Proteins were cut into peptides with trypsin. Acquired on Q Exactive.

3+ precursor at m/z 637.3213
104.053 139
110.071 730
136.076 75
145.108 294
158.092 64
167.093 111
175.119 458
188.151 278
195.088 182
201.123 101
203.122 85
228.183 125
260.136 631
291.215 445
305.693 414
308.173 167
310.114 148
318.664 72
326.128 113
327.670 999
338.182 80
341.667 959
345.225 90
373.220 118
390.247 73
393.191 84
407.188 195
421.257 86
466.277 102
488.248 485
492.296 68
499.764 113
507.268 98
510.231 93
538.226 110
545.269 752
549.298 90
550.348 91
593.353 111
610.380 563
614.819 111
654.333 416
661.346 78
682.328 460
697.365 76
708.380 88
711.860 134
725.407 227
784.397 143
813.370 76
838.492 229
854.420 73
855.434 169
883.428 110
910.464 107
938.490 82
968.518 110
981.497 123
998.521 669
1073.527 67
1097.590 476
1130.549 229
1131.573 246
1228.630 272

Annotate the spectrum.
175.119 y1, 338.182 y2, 610.380 y3, 305.693 y3^2, 725.407 y4, 838.492 y5, 998.521 y6, 499.764 y6^2, 1097.590 y7, 549.298 y7^2, 1228.630 y8, 614.819 y8^2, 711.860 y10^2, 260.136 b1, 373.220 b2, 488.248 b3, 545.269 b4, 682.328 b5, 341.667 b5^2, 813.370 b6, 407.188 b6^2, 158.092 y1-NH3, 593.353 y3-NH3, 708.380 y4-NH3, 981.497 y6-NH3, 345.225 a2, 654.333 a5, 167.093 int GH-CO, 195.088 int GH, 310.114 int DGH, 326.128 int GHM, 661.346 int C[+57.0215]LDK[+144.1021], 104.053 imm M, 110.071 imm H, 136.076 imm Y, 145.108 intact tag

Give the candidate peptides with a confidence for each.
[+144.1021]-DIDGHMVC[+57.0215]LDK[+144.1021]YR, probability 0.99

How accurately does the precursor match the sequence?
Against the calculated m/z of 637.3216, the error is -0.5 ppm.

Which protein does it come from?
Phospholipid hydroperoxide glutathione peroxidase GPX4 (Gpx4, O70325), residues 48 to 60.

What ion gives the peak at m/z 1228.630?
The signal at m/z 1228.630 is annotated y8: the last 8 residues (MVCLDKYR), charge 1+.

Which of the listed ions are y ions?
y1, y2, y3, y4, y5, y6, y7, y8 and y10.